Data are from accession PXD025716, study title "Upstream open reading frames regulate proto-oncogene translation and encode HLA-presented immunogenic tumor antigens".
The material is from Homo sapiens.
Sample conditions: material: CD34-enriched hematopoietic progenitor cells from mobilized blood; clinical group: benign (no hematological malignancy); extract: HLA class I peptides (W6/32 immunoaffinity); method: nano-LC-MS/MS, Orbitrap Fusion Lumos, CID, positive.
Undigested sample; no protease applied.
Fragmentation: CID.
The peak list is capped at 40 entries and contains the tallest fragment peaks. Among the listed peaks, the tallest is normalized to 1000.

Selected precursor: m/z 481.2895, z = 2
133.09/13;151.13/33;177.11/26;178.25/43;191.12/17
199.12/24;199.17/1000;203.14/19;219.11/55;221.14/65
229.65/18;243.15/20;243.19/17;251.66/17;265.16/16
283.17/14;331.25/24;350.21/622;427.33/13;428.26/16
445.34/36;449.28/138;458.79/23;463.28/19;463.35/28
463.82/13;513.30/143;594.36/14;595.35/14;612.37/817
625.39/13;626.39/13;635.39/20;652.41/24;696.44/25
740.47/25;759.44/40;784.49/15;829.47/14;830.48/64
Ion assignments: y2+ = 203.14 | y3+ = 350.21 | y4+ = 449.28 | b5+ = 513.30 | b6+ = 612.37 | b7+ = 759.44 | b8+ = 830.48 | b6-H2O+ = 594.36 | b6-NH3+ = 595.35 | internal FA-CO = 191.12 | internal FA = 219.11
Peptide candidates: {"ALTNLVFAL": "high, 98%"}
Monoisotopic mass: 960.5644 Da
Intensity explained: 54%
Cleavages seen: 4 of 8
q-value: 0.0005
Protein match: Phosphoribosylformylglycinamidine synthase (PFAS, O15067)
Position in protein: 747-755
Species: Homo sapiens